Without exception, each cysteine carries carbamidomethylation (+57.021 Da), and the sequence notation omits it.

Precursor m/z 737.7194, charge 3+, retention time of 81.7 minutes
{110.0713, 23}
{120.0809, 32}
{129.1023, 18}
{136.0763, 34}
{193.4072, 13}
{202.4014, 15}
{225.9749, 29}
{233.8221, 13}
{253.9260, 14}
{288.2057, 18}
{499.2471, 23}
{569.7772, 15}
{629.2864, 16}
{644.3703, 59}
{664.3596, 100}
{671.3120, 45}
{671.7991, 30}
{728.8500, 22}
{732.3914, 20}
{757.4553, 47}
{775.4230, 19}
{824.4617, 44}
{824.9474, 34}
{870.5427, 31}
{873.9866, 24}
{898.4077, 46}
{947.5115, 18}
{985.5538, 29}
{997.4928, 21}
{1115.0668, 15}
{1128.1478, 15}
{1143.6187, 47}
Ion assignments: no ion series assigned
Candidate: unknown
Precursor neutral mass: 2210.136 Da

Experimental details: The sample was prepared from Scophthalmus maximus. Experimental condition: material: liver lipid droplets; time: 48 hours post-injection; treatment: PBS injection (control). Proteolysis was carried out with trypsin. MS/MS on Q Exactive HF, fragmentation by HCD.